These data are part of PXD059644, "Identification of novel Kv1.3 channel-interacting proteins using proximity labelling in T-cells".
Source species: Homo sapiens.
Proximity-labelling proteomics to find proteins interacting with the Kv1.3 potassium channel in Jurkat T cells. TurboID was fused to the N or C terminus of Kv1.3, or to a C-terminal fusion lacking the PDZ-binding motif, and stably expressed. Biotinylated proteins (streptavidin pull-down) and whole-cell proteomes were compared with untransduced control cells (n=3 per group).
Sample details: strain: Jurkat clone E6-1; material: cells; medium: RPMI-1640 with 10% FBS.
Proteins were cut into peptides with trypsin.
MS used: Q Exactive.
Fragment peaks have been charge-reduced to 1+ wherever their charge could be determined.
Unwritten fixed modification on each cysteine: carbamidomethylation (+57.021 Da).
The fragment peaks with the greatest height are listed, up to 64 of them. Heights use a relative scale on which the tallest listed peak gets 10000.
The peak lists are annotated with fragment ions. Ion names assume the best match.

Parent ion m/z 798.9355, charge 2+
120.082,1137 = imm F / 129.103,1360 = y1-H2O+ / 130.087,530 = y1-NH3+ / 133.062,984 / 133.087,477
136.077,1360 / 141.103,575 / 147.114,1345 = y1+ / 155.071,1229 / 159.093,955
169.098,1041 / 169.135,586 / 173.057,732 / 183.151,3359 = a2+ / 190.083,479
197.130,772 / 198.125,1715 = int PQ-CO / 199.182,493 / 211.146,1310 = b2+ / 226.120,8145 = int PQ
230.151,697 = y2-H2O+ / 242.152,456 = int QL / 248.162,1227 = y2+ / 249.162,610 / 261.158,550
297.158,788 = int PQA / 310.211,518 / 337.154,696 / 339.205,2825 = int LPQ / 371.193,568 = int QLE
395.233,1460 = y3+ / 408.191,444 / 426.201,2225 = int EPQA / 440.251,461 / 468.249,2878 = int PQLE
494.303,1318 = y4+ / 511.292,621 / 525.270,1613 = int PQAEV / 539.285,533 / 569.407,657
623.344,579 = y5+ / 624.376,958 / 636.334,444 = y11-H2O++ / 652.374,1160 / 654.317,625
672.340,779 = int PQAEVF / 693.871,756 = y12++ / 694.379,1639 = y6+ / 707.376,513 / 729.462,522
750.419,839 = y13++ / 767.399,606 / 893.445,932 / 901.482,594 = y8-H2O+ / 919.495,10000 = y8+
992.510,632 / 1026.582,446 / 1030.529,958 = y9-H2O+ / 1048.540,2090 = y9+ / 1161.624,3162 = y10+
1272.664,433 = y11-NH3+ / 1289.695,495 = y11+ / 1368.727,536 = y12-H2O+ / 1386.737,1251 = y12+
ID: PLPQLEPQAEVFTK
How sure: 99%
Mods: none | Formula: C74H117N17O22 | Backbone bonds with an ion: 12 of 13 | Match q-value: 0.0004 | Source protein: Golgin subfamily A member 4 (GOLGA4, Q13439) | Protein positions: 247-260 | Organism: Homo sapiens | Order not fixed by the main ion series: P7-Q8